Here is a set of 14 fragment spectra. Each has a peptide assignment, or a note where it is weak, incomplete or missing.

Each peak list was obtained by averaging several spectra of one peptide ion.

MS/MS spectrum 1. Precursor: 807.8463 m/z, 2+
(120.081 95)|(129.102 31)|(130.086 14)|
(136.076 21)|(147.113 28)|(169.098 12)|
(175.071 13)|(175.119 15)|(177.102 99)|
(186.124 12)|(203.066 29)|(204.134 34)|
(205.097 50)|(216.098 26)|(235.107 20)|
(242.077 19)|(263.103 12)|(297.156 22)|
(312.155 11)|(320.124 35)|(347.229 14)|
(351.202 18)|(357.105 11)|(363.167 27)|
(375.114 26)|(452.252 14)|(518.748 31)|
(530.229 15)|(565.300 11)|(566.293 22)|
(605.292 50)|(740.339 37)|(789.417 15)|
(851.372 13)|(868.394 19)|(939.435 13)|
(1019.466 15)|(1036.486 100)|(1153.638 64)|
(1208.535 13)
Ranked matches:
* GFDSGDPAQC(+71.04)NTFGK - 0.99
Modified residues: propionamide on C10
Cleavages seen: 12 of 14
Fragment assignments:
imm(F) 120.081
y1-H2O 129.102
y1-NH3 130.086
y1 147.113
int. PA 169.098
int. DS-CO 175.071
a2 177.102
y2-H2O 186.124
int. DS 203.066
y2 204.134
b2 205.097
int. NT 216.098
int. FD-CO 235.107
int. FD 263.103
int. PAQ 297.156
b3 320.124
y3 351.202
int. NTF 363.167
int. DSGD 375.114
y4 452.252
y9^2+ 518.748
y5 566.293
y6 740.339
y7-NH3 851.372
y7 868.394
y8 939.435
y9-NH3 1019.466
y9 1036.486
y11 1208.535

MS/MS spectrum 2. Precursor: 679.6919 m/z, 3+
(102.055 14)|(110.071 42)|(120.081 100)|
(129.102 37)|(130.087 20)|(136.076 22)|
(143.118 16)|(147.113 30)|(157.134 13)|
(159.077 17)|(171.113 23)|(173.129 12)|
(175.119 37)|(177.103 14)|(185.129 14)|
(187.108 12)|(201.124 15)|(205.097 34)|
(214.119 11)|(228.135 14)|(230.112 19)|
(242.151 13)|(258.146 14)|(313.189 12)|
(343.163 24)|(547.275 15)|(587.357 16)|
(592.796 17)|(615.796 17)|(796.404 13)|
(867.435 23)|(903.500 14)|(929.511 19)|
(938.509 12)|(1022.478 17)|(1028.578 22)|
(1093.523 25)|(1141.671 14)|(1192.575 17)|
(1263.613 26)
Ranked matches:
* ASVDEISGHIVDNIVELAR - 0.90
Modified residues: none
Cleavages seen: 7 of 18
Fragment assignments:
imm(E) 102.055
imm(H) 110.071
b2 159.077
y1 175.119
b3 258.146
int. DNI 343.163
y5 587.357
y8 929.511
y9 1028.578
y10 1141.671

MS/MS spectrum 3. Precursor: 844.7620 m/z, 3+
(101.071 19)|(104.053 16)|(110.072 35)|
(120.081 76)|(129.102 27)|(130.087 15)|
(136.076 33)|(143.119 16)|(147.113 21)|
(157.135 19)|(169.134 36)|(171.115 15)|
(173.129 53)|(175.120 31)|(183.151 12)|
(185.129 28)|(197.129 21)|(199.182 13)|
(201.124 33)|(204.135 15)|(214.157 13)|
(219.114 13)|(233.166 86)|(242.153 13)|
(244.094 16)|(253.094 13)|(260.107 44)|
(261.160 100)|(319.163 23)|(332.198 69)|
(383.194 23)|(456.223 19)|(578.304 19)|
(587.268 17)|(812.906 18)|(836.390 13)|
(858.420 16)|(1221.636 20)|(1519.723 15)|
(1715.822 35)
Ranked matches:
* LFAIMQLPVADINAQNAIMHDGK + a sodium ion in place of a proton (+21.982 Da) (site open) - 0.90
Fragment assignments:
imm(Q) 101.071
imm(M) 104.053
imm(H) 110.072
imm(F) 120.081
y1-H2O 129.102
y1-NH3 130.087
int. VA-CO 143.119
y1 147.113
int. AI-CO 157.135
int. PV-CO 169.134
int. VA 171.115
int. AI 185.129
int. PV 197.129
y2 204.135
int. QL-CO 214.157
int. FA 219.114
a2 233.166
int. QL 242.153
int. HD 253.094
int. MQ 260.107
b2 261.160
y3 319.163
b3 332.198
y4 456.223
y5 587.268
y16^2+ 858.420
b11 1221.636
y14 1519.723
y16 1715.822

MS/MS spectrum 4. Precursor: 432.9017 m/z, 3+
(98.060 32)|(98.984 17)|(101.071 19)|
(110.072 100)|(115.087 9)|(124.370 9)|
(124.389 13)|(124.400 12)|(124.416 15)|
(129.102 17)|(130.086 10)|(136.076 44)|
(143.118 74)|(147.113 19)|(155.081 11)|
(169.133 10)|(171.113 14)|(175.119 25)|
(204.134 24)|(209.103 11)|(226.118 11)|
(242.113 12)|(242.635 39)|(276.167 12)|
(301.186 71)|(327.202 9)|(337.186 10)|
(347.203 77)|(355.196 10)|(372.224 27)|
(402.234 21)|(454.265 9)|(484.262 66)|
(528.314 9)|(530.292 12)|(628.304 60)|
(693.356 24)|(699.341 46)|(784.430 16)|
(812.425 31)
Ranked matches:
* VPGSIGQN(+14.02)QTPGK - 0.99
Modified residues: methylation on N8
Cleavages seen: 6 of 12
Fragment assignments:
imm(Q) 101.071
y1-H2O 129.102
y1-NH3 130.086
y1 147.113
a2 169.133
y2 204.134
y3 301.186
y4 402.234
b5 454.265
y5 530.292

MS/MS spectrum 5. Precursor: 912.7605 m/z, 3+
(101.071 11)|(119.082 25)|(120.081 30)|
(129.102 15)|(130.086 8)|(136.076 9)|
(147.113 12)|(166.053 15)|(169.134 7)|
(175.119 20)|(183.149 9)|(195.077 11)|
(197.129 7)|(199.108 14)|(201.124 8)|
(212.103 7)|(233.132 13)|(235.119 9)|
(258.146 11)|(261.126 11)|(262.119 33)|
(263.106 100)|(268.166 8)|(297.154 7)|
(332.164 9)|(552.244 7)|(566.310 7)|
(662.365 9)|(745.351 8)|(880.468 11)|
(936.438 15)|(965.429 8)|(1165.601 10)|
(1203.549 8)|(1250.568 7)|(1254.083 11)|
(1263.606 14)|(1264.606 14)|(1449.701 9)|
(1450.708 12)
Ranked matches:
* TQTGALIMIFDSADGAADAAPAQAE(+43.99)EK - 0.50
* TQTGALIMIFDSADGAADAAPAQAEE(+43.99)K - 0.05
These differ only in where the modification sits.
Fragment assignments, taking the likeliest candidate:
imm(Q) 101.071
imm(F) 120.081
y1-H2O 129.102
y1-NH3 130.086
y1 147.113
b2-H2O 212.103
y2-H2O 258.146
y24^2+ 1203.549
y25^2+ 1254.083

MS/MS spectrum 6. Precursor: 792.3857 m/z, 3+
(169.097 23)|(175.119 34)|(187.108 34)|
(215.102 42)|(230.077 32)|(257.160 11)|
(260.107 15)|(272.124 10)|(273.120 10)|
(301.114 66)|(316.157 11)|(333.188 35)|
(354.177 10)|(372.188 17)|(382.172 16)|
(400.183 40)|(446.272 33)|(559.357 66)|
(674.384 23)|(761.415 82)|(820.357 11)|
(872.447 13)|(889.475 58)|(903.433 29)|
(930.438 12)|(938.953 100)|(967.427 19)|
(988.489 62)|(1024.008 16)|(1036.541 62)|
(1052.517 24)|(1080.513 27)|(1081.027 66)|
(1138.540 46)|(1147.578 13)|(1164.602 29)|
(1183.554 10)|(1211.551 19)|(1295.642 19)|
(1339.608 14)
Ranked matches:
* VDGGAVANNFLMQFQSDILGTR with a sodium ion in place of a proton (+21.982 Da); the site is not settled - 0.99
Fragment assignments:
y1 175.119
int. MQ 260.107
y3 333.188
y4 446.272
y5 559.357
y6 674.384
y7 761.415
b9 820.357
y8-NH3 872.447
y8 889.475
b10 967.427
y9 1036.541
a11 1052.517
b11 1080.513
y21^2+ 1138.540
y10-NH3 1147.578
y10 1164.602
a12 1183.554
b12 1211.551
y11 1295.642
b13 1339.608

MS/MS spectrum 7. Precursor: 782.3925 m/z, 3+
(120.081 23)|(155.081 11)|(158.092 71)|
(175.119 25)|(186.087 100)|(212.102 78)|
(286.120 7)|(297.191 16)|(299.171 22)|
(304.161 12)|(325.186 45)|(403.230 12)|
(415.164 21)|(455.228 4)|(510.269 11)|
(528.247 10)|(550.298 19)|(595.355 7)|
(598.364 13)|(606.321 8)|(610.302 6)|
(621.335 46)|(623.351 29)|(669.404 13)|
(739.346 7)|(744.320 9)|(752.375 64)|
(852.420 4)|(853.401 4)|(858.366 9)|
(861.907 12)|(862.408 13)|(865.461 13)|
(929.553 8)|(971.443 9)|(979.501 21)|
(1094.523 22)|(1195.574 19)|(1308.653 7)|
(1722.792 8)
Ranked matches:
* (+57.02)-GALPNIPGMELTDNLMAFVER - 0.99
Modified residues: carbamidomethylation on the N-terminus
Cleavages seen: 15 of 20
Fragment assignments:
imm(F) 120.081
int. PG 155.081
a2 158.092
y1 175.119
b2 186.087
int. PN 212.102
int. PGM 286.120
b3 299.171
y2 304.161
int. LPN 325.186
y3 403.230
int. PGME 415.164
b5 510.269
int. PGMEL 528.247
y4 550.298
a6 595.355
b6-NH3 606.321
int. PNIPGM 610.302
y5 621.335
b6 623.351
y6 752.375
y15-NH3^2+ 853.401
y15^2+ 861.907
y15^2+ isotope 862.408
y7 865.461
y8 979.501
y9 1094.523
y10 1195.574
y11 1308.653

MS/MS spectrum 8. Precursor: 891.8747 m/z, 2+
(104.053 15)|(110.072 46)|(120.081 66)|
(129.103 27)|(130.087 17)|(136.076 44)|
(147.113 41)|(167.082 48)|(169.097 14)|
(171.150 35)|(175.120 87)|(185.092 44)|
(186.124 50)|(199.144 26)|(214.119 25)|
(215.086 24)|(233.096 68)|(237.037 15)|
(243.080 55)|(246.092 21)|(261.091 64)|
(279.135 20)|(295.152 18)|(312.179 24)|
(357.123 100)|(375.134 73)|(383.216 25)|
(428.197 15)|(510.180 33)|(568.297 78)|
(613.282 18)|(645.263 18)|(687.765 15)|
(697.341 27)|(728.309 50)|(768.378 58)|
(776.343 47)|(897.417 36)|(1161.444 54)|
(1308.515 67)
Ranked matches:
* EMNVFC(+162.05)EAEGQAHR - 0.99
Modified residues: a hexose on C6
Cleavages seen: 9 of 13
Fragment assignments:
imm(M) 104.053
imm(H) 110.072
imm(F) 120.081
y1 175.120
int. NV-CO 186.124
int. NV 214.119
a2 233.096
b2-H2O 243.080
int. MN 246.092
b2 261.091
y2-NH3 295.152
y2 312.179
b3-H2O 357.123
b3 375.134
y3 383.216
y5 568.297
y6 697.341
y7 768.378
y8 897.417

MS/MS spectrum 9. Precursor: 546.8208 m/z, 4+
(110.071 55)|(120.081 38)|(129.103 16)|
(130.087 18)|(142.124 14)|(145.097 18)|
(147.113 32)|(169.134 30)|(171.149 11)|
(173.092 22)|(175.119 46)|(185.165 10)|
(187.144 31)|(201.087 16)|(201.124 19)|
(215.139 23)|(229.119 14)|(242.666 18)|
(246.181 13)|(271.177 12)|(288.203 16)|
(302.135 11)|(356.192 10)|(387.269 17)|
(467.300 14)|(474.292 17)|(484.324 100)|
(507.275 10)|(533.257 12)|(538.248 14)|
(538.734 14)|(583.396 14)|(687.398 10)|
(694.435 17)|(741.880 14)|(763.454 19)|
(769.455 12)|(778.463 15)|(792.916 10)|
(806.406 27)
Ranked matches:
* LTTAELPVIASLGIAEVPVIR, carrying a sodium ion in place of a proton (+21.982 Da) at an undetermined site - 0.90
Fragment assignments:
y1 175.119
a2 187.144
b2 215.139
y4^2+ 242.666
y2-NH3 271.177
y2 288.203
y3 387.269
y4-NH3 467.300
y4 484.324
b5 538.248
y5 583.396

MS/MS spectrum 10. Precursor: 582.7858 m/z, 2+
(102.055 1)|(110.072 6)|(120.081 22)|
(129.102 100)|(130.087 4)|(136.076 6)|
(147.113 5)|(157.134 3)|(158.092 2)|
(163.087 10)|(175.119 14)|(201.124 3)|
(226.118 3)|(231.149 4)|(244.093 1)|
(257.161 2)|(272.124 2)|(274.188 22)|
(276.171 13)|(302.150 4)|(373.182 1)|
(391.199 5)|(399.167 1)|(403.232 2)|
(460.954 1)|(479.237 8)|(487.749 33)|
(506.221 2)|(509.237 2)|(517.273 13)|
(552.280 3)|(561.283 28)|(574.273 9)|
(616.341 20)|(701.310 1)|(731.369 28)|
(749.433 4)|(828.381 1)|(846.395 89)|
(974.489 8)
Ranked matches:
* (+43.01)-FKDDVNEVR - 0.98
Modified residues: carbamylation on the N-terminus
Cleavages seen: 8 of 8
Fragment assignments:
imm(E) 102.055
imm(F) 120.081
y1-NH3 158.092
a1 163.087
y1 175.119
int. NE 244.093
y2-NH3 257.161
y2 274.188
b2-NH3 302.150
y3 403.232
y8-NH3^2+ 479.237
y8^2+ 487.749
y4 517.273
prec-NH3^2+ 574.273
y5 616.341
y6 731.369
y7-H2O 828.381
y7 846.395
y8 974.489

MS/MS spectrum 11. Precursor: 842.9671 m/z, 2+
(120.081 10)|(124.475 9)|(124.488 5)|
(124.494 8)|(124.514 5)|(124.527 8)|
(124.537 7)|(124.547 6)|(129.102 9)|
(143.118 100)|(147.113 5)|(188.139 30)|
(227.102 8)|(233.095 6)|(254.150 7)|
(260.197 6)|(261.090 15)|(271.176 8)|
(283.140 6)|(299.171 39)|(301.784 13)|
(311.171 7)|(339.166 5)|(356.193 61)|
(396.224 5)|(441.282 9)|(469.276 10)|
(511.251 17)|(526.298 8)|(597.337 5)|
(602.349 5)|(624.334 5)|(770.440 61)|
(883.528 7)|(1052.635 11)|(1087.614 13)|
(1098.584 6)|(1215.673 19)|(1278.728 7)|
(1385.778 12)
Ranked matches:
* (+58.01)-IQGIGAGFIPANLDLK - 0.99
Modified residues: carboxymethylation on the N-terminus
Cleavages seen: 8 of 15
Fragment assignments:
imm(F) 120.081
y1-H2O 129.102
y1 147.113
y2 260.197
int. PAN 283.140
int. QGI 299.171
b3-H2O 339.166
int. QGIG 356.193
int. IPAN 396.224
int. PANLD 511.251
y5 602.349
int. PANLDL 624.334
y7 770.440
y8 883.528
y10 1087.614
y12 1215.673
y14 1385.778

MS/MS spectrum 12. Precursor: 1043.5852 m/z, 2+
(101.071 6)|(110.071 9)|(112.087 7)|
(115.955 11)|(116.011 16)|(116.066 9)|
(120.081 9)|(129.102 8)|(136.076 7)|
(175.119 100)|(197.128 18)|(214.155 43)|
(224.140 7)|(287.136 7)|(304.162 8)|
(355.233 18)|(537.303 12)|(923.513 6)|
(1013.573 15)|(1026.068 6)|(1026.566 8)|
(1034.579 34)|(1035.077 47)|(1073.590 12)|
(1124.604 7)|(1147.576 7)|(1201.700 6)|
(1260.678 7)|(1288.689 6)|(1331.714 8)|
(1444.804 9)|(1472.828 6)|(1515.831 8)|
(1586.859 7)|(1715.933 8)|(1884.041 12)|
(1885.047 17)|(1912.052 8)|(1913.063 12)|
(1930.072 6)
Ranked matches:
* QLIQAALALEGVQLGAALER + a sodium ion in place of a proton (+21.982 Da) (site open) - 0.60
Fragment assignments:
a1 101.071
imm(R-NH3) 112.087
y1 175.119
a2 214.155
b2-H2O 224.140
y2-NH3 287.136
y2 304.162
b3 355.233
b5-NH3 537.303
y10 1013.573
prec-H2O^2+ 1034.579
prec-NH3^2+ 1035.077
b10 1073.590
y11-NH3 1147.576
y16-NH3 1586.859
a19 1884.041
a19 isotope 1885.047
b19 1912.052
b19 isotope 1913.063

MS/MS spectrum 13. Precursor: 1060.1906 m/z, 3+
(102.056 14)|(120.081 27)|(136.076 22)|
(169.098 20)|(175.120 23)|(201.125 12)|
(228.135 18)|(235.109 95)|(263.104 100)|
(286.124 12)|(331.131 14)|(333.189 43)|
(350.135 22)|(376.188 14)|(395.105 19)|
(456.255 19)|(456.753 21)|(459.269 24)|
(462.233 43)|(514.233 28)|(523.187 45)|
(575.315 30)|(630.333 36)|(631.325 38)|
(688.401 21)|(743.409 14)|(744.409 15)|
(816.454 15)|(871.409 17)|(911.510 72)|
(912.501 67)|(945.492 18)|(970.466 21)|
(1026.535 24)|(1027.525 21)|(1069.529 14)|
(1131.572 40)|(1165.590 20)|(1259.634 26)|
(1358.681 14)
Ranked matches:
* TETKDFLPGM(+15.99)LDATAGGVVQADEQLLESAR - 0.85
Modified residues: oxidation on M10
Cleavages seen: 10 of 29
Fragment assignments:
imm(E) 102.056
imm(F) 120.081
y1 175.120
y3 333.189
int. DFL 376.188
y4 462.233
y5 575.315
y6 688.401
y7 816.454
y8 945.492
y10 1131.572
y11 1259.634
y12 1358.681

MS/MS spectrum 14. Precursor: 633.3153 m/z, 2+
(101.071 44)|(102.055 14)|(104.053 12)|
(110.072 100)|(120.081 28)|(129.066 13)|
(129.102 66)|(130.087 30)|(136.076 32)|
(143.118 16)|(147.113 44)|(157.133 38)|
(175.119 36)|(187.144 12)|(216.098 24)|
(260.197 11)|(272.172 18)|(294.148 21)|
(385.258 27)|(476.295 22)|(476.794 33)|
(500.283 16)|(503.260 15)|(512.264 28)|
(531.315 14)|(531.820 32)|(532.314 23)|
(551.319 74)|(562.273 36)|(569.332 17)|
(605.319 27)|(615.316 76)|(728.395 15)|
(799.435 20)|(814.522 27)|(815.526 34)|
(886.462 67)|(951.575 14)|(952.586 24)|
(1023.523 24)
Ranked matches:
* (+43.01)-AQHSALDDIPR - 0.99
Modified residues: carbamylation on the N-terminus
Cleavages seen: 9 of 10
Fragment assignments:
imm(Q) 101.071
imm(H) 110.072
y1 175.119
y2 272.172
y3 385.258
y4 500.283
y9-H2O^2+ 503.260
y9^2+ 512.264
y5 615.316
y6 728.395
y7 799.435
y8 886.462
y9 1023.523

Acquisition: Biological source: Escherichia coli. Fragmentation method: HCD.